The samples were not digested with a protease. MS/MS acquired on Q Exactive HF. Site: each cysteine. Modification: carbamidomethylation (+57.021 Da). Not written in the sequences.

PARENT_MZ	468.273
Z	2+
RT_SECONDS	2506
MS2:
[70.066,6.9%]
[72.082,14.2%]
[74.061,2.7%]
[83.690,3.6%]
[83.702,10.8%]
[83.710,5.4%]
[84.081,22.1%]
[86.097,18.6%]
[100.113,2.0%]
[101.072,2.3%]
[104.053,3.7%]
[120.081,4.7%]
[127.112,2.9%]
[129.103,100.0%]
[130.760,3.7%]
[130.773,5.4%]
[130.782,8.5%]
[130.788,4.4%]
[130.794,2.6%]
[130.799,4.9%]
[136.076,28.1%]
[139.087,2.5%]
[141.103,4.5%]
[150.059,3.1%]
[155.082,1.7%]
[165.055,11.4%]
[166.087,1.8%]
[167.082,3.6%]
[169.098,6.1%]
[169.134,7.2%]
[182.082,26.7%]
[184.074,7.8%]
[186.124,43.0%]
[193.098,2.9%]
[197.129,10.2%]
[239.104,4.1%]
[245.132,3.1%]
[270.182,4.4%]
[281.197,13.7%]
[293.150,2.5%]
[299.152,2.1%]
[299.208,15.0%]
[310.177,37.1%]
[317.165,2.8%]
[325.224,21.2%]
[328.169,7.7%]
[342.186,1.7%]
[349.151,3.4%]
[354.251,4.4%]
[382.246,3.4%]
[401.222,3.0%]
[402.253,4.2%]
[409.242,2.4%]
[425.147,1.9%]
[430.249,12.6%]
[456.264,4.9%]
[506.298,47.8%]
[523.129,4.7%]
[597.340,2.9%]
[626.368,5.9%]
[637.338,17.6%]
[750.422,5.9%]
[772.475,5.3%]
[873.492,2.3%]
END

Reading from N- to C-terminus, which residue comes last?
Tyrosine, written Y.

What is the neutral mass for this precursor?
That works out to 934.531 Da: (m/z − 1.00728) × 2.

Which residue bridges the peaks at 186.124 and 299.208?
The gap amounts to 113.084; the matching residue is leucine or isoleucine (L/I) at residue mass 113.084.

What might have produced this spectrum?
GKIMPVKY (prob. 0.99)

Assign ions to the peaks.
182.08 y1; 310.18 y2; 409.24 y3; 506.30 y4; 637.34 y5; 750.42 y6; 186.12 b2; 299.21 b3; 430.25 b4; 626.37 b6; 293.15 y2-NH3; 169.10 b2-NH3; 281.20 b3-H2O; 402.25 a4; 169.13 internal PV-CO; 197.13 internal PV; 245.13 internal IM; 325.22 internal PVK; 328.17 internal MPV; 342.19 internal IMP; 456.26 internal MPVK; 70.07 immonium P; 72.08 immonium V; 84.08 immonium K-NH3; 86.10 immonium L/I; 104.05 immonium M; 136.08 immonium Y

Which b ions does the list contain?
b2, b3, b4 and b6.